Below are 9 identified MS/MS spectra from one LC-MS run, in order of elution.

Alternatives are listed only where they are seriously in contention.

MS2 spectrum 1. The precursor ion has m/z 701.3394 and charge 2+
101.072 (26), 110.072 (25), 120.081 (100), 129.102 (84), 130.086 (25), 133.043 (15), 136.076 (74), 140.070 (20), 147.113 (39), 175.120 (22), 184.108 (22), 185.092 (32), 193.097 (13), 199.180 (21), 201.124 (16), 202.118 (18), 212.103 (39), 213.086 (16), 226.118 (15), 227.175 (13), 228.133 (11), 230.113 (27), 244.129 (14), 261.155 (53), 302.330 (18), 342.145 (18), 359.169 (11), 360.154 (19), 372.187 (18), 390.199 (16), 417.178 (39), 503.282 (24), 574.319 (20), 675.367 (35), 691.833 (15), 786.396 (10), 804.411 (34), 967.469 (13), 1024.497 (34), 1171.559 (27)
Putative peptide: QTFGYETALENK isolated at M+1
Certainty: 0.99
Modified residues: none
Stretches of unproven order: Q1-T2
Peak annotations: a1 at 101.072, imm(F) at 120.081, y1-18 at 129.102, y1-17 at 130.086, imm(Y) at 136.076, y1 at 147.113, a2 at 202.118, b2-18 at 212.103, b2-17 at 213.086, b2 at 230.113, y2-17 at 244.129, y2 at 261.155, b3-18 at 359.169, b3-17 at 360.154, y3-18 at 372.187, y3 at 390.199, b4-17 at 417.178, y4 at 503.282, y5 at 574.319, y6 at 675.367, precursor-18^2 at 691.833, y7-18 at 786.396, y7 at 804.411, y8 at 967.469, y9 at 1024.497, y10 at 1171.559

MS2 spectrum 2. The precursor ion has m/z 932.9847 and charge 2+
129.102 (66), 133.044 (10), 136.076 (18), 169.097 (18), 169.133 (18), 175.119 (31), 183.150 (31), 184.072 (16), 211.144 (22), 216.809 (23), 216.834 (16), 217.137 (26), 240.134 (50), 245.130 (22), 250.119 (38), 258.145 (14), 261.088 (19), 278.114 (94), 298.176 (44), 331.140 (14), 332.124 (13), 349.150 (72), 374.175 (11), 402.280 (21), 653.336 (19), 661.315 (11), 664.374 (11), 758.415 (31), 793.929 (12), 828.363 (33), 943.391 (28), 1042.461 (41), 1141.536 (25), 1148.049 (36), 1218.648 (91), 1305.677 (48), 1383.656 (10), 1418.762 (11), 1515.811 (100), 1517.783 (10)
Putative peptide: NYAPISPENTIFDVKR isolated at M+1
Certainty: 0.99
Modified residues: none
Stretches of unproven order: N1-Y2, P7-I11, F12-D13, V14-K15
Peak annotations: imm(Y) at 136.076, AP internal at 169.097, y1 at 175.119, PI-28 internal at 183.150, PI internal at 211.144, a2 at 250.119, b2-17 at 261.088, b2 at 278.114, PIS internal at 298.176, b3-18 at 331.140, b3-17 at 332.124, b3 at 349.150, y3 at 402.280, y11^2 at 653.336, y5 at 664.374, y13^2 at 758.415, y14^2 at 793.929, y10 at 1218.648, y11 at 1305.677, y12 at 1418.762, y13 at 1515.811

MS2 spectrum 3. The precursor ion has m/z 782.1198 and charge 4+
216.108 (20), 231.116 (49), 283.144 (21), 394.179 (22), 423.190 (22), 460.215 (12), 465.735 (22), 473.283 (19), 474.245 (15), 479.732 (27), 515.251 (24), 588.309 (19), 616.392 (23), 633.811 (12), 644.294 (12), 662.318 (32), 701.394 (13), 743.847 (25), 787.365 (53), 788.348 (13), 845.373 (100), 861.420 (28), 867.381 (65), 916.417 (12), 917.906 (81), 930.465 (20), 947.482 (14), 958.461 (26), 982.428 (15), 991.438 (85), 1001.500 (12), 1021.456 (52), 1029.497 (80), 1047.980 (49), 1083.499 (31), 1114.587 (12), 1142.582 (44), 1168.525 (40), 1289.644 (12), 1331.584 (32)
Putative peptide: STRDPSSNIALFTC(+57.02)SYGGFDESDRATLR isolated at M+2
Certainty: 0.99
Modified residues: carbamidomethylation on C14
Stretches of unproven order: S1-D4, P5-S6, S7-N8, G18-D20, E21-D23, R24-R28
Peak annotations: b8^2 at 423.190, b4 at 460.215, y8-17^2 at 465.735, y8^2 at 474.245, b9^2 at 479.732, b10^2 at 515.251, y5 at 616.392, y11^2 at 633.811, b6 at 644.294, y12^2 at 662.318, y13^2 at 743.847, y14^2 at 787.365, b8 at 845.373, y15^2 at 867.381, y16^2 at 917.906, y8-17 at 930.465, y8 at 947.482, b9 at 958.461, y17-18^2 at 982.428, y17^2 at 991.438, a10 at 1001.500, b10 at 1029.497, y18^2 at 1047.980, y19^2 at 1083.499, a11 at 1114.587, b11 at 1142.582, b12 at 1289.644

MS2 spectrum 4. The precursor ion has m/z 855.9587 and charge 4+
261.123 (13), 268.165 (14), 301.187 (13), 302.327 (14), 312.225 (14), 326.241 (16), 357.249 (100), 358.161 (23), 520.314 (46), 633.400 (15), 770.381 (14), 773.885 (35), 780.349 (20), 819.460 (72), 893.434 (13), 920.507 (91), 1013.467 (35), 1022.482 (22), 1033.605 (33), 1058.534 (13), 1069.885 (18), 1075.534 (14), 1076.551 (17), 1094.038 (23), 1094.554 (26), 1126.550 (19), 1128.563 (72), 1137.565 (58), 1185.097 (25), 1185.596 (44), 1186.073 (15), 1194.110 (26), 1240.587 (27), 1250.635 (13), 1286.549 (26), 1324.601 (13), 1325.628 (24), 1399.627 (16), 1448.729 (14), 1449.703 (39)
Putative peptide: LVLVNLTHGTGTEC(+57.02)DRYSVASILTGELYPIK isolated at M+1
Certainty: 0.90
Modified residues: carbamidomethylation on C14
Stretches of unproven order: L1-V2, V4-V19, G25-E26, P29-K31
Peak annotations: YP internal at 261.123, b3 at 326.241, y3 at 357.249, y4 at 520.314, y5 at 633.400, y7 at 819.460, y8 at 920.507, y9 at 1033.605, b19^2 at 1058.534, y29^3 at 1069.885, b20^2 at 1094.038, b21-18^2 at 1128.563, b21^2 at 1137.565, b22-18^2 at 1185.097, b22-17^2 at 1185.596, b22^2 at 1194.110, b23^2 at 1250.635, y24-17^2 at 1325.628

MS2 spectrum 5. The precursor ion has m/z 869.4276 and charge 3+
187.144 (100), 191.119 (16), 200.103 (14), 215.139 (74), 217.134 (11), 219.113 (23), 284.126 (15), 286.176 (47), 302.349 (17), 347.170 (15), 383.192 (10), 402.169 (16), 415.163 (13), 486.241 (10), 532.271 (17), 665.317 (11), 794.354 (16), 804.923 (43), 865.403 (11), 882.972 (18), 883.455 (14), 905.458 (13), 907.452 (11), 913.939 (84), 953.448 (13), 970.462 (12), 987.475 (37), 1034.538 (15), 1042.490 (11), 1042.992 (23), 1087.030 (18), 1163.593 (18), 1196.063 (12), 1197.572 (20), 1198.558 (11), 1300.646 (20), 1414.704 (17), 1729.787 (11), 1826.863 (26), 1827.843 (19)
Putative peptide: TLAFAQFPWENHEELFIELDR isolated at M+1
Certainty: 0.99
Modified residues: none
Stretches of unproven order: T1-L2, A5-Q6, W9-E10, E14-I17, E18-R21
Peak annotations: a2 at 187.144, AF-28 internal at 191.119, AQ internal at 200.103, b2 at 215.139, AF internal at 219.113, b3 at 286.176, FAQ internal at 347.170, y4 at 532.271, y13^2 at 865.403, y14^2 at 913.939, y15^2 at 987.475, y8 at 1034.538, y16-18^2 at 1042.490, y16-17^2 at 1042.992, y17^2 at 1087.030, y9 at 1163.593, y19^2 at 1196.063, y10 at 1300.646, y11 at 1414.704, y13 at 1729.787, y14 at 1826.863

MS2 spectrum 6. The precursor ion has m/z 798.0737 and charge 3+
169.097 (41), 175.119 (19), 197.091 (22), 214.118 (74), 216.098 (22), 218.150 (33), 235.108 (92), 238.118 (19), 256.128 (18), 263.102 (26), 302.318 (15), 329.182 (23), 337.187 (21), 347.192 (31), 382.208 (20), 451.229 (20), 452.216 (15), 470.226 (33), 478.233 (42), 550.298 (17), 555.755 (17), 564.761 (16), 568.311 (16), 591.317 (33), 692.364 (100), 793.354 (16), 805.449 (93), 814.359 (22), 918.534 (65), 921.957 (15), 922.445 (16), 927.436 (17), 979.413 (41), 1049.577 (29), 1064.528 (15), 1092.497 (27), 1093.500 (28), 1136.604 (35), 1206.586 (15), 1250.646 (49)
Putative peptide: VNPASVDTENINSMLITLMEAK isolated at M+2
Certainty: 0.98
Modified residues: none
Stretches of unproven order: V1-N2, P3-A4, S5-V6, D7-I11, A21-K22
Peak annotations: PA internal at 169.097, b2-17 at 197.091, b2 at 214.118, y2 at 218.150, PAS-18 internal at 238.118, PAS internal at 256.128, y3-18 at 329.182, y3 at 347.192, b4 at 382.208, b5-18 at 451.229, b5-17 at 452.216, PASVD internal at 470.226, y4 at 478.233, b6-18 at 550.298, b6 at 568.311, y5 at 591.317, y6 at 692.364, y7 at 805.449, y8 at 918.534, y9 at 1049.577, y10 at 1136.604, y11 at 1250.646

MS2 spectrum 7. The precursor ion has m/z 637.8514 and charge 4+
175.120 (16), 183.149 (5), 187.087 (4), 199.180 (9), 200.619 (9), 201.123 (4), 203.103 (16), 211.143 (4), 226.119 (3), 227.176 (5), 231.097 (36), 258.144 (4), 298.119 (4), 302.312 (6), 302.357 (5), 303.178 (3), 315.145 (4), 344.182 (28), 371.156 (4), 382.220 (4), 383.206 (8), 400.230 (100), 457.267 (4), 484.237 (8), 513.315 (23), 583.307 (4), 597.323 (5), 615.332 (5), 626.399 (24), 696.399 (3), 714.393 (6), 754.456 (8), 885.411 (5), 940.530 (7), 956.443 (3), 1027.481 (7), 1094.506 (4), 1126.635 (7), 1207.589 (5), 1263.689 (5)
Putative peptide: TELISAVLNNDIHSVWQLIPQR isolated at M+2
Certainty: 0.98
Modified residues: none
Stretches of unproven order: T1-E2, S5-A6, V7-I12, S14-V15
Peak annotations: y1 at 175.120, IP-28 internal at 183.149, LI-28 internal at 199.180, y3^2 at 200.619, IS internal at 201.123, a2 at 203.103, IP internal at 211.143, PQ internal at 226.119, LI internal at 227.176, b2 at 231.097, SAV internal at 258.144, y2 at 303.178, WQ internal at 315.145, b3 at 344.182, y3-18 at 382.220, y3-17 at 383.206, y3 at 400.230, b4 at 457.267, y4 at 513.315, b6-18 at 597.323, b6 at 615.332, y5 at 626.399, b7-18 at 696.399, y6 at 754.456, y7 at 940.530, y9 at 1126.635, y10 at 1263.689

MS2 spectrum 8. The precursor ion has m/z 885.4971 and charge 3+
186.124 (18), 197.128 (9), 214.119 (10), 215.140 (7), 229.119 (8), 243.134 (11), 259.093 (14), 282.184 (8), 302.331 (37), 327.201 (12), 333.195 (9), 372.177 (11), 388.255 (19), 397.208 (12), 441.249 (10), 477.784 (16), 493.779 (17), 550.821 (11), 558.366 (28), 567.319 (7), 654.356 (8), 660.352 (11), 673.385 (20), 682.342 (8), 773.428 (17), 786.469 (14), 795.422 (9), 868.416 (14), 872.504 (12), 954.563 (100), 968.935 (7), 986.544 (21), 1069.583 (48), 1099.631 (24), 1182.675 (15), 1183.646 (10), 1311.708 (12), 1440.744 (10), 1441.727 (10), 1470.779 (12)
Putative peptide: FGKPVMIVNLLEEIDPALDGILQK isolated at M+2
Certainty: 0.99
Modified residues: none
Stretches of unproven order: F1-K3, P4-M6, P16-A17, G20-I21, L22-K24
Peak annotations: GK internal at 186.124, PV internal at 197.128, VN internal at 214.119, LE-28 internal at 215.140, ID internal at 229.119, LE internal at 243.134, EE internal at 259.093, IVN internal at 327.201, b3 at 333.195, LEE internal at 372.177, y3 at 388.255, IDPA internal at 397.208, PVMI internal at 441.249, y9^2 at 477.784, b9^2 at 493.779, y5 at 558.366, b6 at 660.352, y6 at 673.385, b7 at 773.428, y7 at 786.469, b8 at 872.504, y9 at 954.563, b9 at 986.544, y10 at 1069.583, b10 at 1099.631, y11 at 1182.675, y12 at 1311.708, y13 at 1440.744, b13 at 1470.779

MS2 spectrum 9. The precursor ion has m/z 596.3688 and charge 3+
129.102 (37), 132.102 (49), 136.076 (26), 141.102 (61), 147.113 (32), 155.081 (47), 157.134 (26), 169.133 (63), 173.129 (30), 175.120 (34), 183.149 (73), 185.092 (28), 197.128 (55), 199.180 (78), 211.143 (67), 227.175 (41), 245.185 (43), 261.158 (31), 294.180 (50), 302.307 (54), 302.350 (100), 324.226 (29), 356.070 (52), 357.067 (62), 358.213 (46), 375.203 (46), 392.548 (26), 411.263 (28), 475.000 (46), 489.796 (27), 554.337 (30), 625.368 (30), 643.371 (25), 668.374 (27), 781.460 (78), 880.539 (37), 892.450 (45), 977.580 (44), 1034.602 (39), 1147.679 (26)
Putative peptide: LLTTPIIGPVLNFIFK isolated at M+1
Certainty: 0.99
Modified residues: none
Stretches of unproven order: T3-I6, F13-I14
Peak annotations: y1-18 at 129.102, y1 at 147.113, a2 at 199.180, b2 at 227.175, y2 at 294.180, PII internal at 324.226, LNF internal at 375.203, b4-18 at 411.263, y4 at 554.337, y5 at 668.374, y6 at 781.460, y7 at 880.539, y8 at 977.580, y9 at 1034.602, y10 at 1147.679

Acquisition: Organism of origin: Giardia duodenalis assemblage B. Recorded for this sample: strain: WBC6; material: trophozoites; genotype: wild type (untransfected); medium: modified TYI-S-33. The proteins had been digested by trypsin. Instrument used: Q Exactive HF. Fragmentation used: HCD.